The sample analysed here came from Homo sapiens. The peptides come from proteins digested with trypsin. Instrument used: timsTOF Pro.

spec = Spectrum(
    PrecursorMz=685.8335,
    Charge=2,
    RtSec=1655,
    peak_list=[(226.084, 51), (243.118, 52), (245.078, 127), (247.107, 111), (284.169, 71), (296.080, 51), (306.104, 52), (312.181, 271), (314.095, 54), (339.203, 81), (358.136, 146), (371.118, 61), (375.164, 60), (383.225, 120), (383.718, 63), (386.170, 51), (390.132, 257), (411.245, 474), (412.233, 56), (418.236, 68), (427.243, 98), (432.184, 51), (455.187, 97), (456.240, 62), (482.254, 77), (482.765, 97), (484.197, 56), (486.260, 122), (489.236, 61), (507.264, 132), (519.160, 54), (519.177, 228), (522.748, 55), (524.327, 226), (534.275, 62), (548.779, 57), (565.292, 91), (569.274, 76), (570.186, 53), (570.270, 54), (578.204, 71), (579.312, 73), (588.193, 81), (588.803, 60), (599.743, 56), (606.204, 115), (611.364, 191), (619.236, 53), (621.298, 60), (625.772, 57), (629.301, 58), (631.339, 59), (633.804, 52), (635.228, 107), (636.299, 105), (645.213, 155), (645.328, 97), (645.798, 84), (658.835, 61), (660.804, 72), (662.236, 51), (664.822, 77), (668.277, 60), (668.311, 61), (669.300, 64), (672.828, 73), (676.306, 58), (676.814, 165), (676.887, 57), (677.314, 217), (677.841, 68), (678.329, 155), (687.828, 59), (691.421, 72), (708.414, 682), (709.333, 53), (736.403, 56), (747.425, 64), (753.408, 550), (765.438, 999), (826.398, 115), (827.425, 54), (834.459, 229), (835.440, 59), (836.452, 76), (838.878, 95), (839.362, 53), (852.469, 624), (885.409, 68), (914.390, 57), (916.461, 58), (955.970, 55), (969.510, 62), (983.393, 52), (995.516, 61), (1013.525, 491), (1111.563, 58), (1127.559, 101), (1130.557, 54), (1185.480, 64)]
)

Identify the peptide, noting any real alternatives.
NENPYPAVAMHK
Estimated probability: 0.99

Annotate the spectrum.
753.408 = y7 | 1013.525 = y9 | 677.314 = precursor-NH3++ | 676.814 = precursor-H2O++ | 358.136 = b3 | 507.264 = y9++ | 1127.559 = y10 | 455.187 = b4 | 284.169 = y2 | 885.409 = b8 | 916.461 = y8 | 226.084 = b2-H2O

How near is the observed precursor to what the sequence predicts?
Calculated m/z 685.8297 implies an error of +5.5 ppm.

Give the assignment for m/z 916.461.
The m/z 916.461 peak is y8, meaning the last 8 residues (YPAVAMHK), charge 1+.

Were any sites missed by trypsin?
No missed sites.

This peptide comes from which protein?
Myotubularin-related protein 5 (SBF1, O95248), residues 478 to 489.